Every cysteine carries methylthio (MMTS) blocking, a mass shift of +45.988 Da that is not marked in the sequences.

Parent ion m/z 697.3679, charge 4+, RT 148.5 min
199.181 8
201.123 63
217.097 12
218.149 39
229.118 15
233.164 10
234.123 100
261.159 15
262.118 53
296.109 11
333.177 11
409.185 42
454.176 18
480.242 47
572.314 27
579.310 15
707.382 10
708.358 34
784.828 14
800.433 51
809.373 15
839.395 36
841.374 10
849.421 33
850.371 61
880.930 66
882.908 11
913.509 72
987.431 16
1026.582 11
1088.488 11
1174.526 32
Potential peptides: {"KPFAQIDLLPNREPLSQMEVFDAK": "probable"}
PTMs: none
Chemical formula: C126H200N32O37S
Share of listed intensity explained: 51%
Cleavages seen: 10 of 23
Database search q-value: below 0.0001
Protein: Ribosome biogenesis protein NSA1 (NSA1, P53136)
Position in protein: 289-312
Protein's organism: Saccharomyces cerevisiae
Fragment assignments: [(913.51, "b8"), (880.93, "y15^2"), (201.12, "y2-NH3"), (800.43, "b7"), (480.24, "y4"), (218.15, "y2"), (839.40, "y7"), (708.36, "y6"), (572.31, "b5"), (229.12, "internal-ID"), (579.31, "y5"), (1026.58, "b9"), (333.18, "y3"), (707.38, "internal-PNREPL")]

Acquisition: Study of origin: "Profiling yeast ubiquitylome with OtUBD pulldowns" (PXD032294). Sample species: Saccharomyces cerevisiae. Sample details: material: whole cell lysate, affinity pulldown eluate; medium: YPD; time: mid-exponential phase. The proteins had been digested by trypsin. Measurements were performed with Q Exactive as the instrument.